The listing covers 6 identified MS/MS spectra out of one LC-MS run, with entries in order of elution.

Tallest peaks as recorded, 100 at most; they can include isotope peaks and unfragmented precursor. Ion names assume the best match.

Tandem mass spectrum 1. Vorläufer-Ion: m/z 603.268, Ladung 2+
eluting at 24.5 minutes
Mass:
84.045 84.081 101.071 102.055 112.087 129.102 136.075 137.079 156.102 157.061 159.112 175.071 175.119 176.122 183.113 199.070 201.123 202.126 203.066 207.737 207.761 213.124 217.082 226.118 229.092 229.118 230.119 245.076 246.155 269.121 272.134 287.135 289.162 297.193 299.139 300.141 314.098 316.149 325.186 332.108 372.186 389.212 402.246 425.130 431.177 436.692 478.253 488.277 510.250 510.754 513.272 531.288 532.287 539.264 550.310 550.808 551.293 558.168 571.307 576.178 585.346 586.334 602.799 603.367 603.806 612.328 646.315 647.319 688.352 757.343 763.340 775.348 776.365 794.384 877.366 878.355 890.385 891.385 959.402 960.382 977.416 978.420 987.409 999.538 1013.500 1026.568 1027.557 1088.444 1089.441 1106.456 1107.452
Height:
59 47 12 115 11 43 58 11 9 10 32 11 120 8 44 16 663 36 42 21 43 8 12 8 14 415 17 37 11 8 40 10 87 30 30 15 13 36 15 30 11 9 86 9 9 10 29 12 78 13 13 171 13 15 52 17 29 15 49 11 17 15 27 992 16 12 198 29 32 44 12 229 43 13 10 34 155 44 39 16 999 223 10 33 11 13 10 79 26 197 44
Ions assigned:
84.045 imm(E-H2O)
102.055 imm(E)
112.087 imm(R-NH3)
175.071 int SD-CO
175.119 y1
176.122 y1 iso1
199.070 int ES-H2O
201.123 a2
202.126 a2 iso1
203.066 int SD
217.082 int ES
229.118 b2
230.119 b2 iso1
245.076 int DE
272.134 y2-NH3
289.162 y2
314.098 int ESD-H2O
316.149 b3
332.108 int ESD
402.246 y3
431.177 b4
436.692 y7-H2O(2+)
513.272 y4-H2O
531.288 y4
532.287 y4 iso1
646.315 y5
647.319 y5 iso1
757.343 y6-H2O
890.385 y7
891.385 y7 iso1
959.402 y8-H2O
960.382 y8-NH3
977.416 y8
978.420 y8 iso1
1088.444 y9-H2O
1089.441 y9-H2O iso1
1106.456 y9
1107.452 y9 iso1
Candidates:
- VESDEDEINR, probability 0.99

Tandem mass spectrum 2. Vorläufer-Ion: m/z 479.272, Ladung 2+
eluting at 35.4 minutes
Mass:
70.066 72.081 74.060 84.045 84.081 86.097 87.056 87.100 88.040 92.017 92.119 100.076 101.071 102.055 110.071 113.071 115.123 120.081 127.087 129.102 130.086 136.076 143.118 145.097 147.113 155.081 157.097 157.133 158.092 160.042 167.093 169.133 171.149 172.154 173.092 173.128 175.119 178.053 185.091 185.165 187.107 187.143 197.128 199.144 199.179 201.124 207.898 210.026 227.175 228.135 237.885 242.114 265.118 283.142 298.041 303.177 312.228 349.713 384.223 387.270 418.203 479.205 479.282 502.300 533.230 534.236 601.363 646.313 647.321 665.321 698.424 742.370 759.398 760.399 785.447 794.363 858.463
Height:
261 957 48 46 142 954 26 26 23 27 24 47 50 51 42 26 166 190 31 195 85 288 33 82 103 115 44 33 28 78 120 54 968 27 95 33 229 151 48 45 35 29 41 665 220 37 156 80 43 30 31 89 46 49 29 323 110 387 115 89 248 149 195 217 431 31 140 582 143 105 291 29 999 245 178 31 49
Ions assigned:
72.081 imm(V)
86.097 imm(L/I)
87.100 imm(L/I) iso1
88.040 imm(D)
158.092 y1-NH3
171.149 a2
172.154 a2 iso1
175.119 y1
199.144 b2
199.179 int LL-CO
227.175 int LL
303.177 y3
312.228 b3
418.203 y4
533.230 y5
534.236 y5 iso1
646.313 y6
647.321 y6 iso1
742.370 y7-NH3
759.398 y7
760.399 y7 iso1
858.463 y8
Candidates:
- VVLLDDAGR, probability 0.99

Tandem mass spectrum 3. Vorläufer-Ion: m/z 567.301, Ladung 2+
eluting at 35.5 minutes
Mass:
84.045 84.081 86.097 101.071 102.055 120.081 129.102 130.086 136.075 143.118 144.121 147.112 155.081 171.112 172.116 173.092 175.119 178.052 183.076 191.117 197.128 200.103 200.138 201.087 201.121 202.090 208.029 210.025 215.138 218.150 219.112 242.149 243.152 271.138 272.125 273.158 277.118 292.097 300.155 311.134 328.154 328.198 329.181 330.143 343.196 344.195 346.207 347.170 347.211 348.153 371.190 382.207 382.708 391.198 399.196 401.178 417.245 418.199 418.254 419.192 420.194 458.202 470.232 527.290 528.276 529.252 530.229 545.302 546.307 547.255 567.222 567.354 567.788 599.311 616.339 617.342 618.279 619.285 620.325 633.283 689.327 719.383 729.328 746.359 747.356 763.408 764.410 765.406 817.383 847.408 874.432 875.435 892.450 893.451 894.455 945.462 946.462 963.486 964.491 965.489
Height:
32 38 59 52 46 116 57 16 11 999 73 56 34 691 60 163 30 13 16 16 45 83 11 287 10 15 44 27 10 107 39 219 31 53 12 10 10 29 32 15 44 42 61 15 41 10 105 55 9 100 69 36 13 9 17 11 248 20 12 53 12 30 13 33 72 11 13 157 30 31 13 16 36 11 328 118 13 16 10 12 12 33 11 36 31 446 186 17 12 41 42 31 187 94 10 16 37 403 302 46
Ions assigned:
84.045 imm(E-H2O)
84.081 imm(K-NH3)
101.071 imm(Q)
102.055 imm(E)
120.081 imm(F)
129.102 y1-H2O
130.086 y1-NH3
143.118 a2
144.121 a2 iso1
147.112 y1
171.112 b2
172.116 b2 iso1
173.092 int AE-CO
183.076 int AE-H2O
191.117 int FA-CO
200.103 int AQ
200.138 y2-H2O
201.087 int AE
201.121 y2-NH3
202.090 int AE iso1
218.150 y2
219.112 int FA
242.149 b3
243.152 b3 iso1
271.138 int AQA
273.158 y5(2+)
277.118 int EF
300.155 int VAE
328.198 y3-H2O
329.181 y3-NH3
330.143 int AEF-H2O
343.196 a4
344.195 a4 iso1
346.207 y3
347.170 int FAQ
347.211 y3 iso1
348.153 int AEF
371.190 b4
382.207 y7(2+)
382.708 y7(2+) iso1
399.196 int AQAQ
417.245 y4
419.192 int AEFA
420.194 int AEFA iso1
528.276 y5-NH3
545.302 y5
546.307 y5 iso1
599.311 y6-NH3
616.339 y6
617.342 y6 iso1
763.408 y7
764.410 y7 iso1
874.432 y8-H2O
875.435 y8-H2O iso1
892.450 y8
893.451 y8 iso1
894.455 y8 iso2
946.462 y9-NH3
963.486 y9
964.491 y9 iso1
965.489 y9 iso2
Candidates:
- AVAEFAQAQAK, probability 0.99

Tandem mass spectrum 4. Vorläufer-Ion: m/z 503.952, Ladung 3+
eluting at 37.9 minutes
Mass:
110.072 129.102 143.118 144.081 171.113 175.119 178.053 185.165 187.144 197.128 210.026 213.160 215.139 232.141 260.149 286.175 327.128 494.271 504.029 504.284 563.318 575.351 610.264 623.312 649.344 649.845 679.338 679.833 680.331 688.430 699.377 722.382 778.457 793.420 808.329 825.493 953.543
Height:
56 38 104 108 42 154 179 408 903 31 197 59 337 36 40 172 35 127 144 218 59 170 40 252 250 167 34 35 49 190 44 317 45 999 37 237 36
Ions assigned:
110.072 imm(H)
175.119 y1
185.165 a2
213.160 b2
563.318 y10(2+)
575.351 y5
649.344 y12(2+)
649.845 y12(2+) iso1
688.430 y6
825.493 y7
953.543 y8
Candidates:
- LVGDATQHISTLVR, probability 0.99
Another precursor seems to contribute: TLAVETFAR, charge 2, m/z 504.28; its peaks: b2 215.139, b3 286.175, y4 494.271, y5 623.312, y6 722.382, y7 793.420

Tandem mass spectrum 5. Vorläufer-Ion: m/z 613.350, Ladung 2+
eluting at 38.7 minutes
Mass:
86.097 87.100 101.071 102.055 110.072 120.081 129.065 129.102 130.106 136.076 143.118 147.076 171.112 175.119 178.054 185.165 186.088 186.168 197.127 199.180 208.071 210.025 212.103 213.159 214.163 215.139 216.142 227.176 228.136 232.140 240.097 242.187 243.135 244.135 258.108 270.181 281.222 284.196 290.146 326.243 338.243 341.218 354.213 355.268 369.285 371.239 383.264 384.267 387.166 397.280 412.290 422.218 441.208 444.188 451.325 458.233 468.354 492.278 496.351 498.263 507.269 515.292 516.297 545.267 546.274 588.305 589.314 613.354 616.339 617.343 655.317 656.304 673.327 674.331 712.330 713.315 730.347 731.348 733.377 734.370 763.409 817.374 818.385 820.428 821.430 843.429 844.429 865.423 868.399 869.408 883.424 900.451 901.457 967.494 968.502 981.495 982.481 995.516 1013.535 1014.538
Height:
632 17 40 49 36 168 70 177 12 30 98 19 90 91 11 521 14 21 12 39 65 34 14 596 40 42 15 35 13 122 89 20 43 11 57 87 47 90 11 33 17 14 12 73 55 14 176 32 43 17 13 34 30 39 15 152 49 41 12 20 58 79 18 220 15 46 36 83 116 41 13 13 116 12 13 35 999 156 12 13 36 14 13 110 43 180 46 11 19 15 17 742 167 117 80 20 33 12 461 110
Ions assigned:
86.097 imm(L/I)
87.100 imm(L/I) iso1
101.071 imm(Q)
102.055 imm(E)
143.118 int LG-CO
171.112 int LG
175.119 y1
185.165 a2
186.088 int GQ
186.168 a2 iso1
199.180 int LL-CO
213.159 b2
214.163 b2 iso1
227.176 int LL
228.136 int GIG
232.140 y2
284.196 int LLG
326.243 b3
341.218 int LGIG
355.268 a4
383.264 b4
384.267 b4 iso1
397.280 int LLGI
422.218 y8(2+)
441.208 y4-NH3
458.233 y4
468.354 a5
496.351 b5
498.263 y10-H2O(2+)
507.269 y10(2+)
545.267 y5
546.274 y5 iso1
655.317 y6-H2O
656.304 y6-NH3
673.327 y6
674.331 y6 iso1
712.330 y7-H2O
713.315 y7-NH3
730.347 y7
731.348 y7 iso1
843.429 y8
844.429 y8 iso1
883.424 y9-NH3
900.451 y9
901.457 y9 iso1
995.516 y10-H2O
1013.535 y10
1014.538 y10 iso1
Candidates:
- VLLGIGQSPEGR, probability 0.99

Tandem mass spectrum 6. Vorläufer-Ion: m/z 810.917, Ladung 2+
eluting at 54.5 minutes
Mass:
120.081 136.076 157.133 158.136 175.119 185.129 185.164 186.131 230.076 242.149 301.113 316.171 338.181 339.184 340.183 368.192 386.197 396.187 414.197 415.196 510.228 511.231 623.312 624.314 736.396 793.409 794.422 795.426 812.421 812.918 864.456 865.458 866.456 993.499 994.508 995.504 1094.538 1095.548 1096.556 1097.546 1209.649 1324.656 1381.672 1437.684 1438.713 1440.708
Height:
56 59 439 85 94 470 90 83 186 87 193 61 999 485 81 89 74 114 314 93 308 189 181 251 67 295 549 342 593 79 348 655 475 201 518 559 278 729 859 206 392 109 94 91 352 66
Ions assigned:
136.076 imm(Y)
157.133 a2
158.136 a2 iso1
175.119 y1
185.129 b2
186.131 b2 iso1
230.076 int GGD
242.149 b3
301.113 int AGGD
338.181 y2
339.184 y2 iso1
396.187 b5-H2O
414.197 b5
415.196 b5 iso1
510.228 y4
511.231 y4 iso1
623.312 y5
736.396 y6
793.409 y7
864.456 y8
993.499 y9
1094.538 y10
Candidates:
- LAGGDLTEAGLLGDYR, probability 0.99

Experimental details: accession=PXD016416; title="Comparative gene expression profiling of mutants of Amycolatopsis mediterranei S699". The biological source of the sample is Amycolatopsis mediterranei S699. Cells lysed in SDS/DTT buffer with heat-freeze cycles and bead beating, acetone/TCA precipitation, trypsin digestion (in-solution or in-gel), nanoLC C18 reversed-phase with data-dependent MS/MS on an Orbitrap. Sample details: material: cells. The protease here was trypsin. Measurements were performed with Q Exactive as the instrument.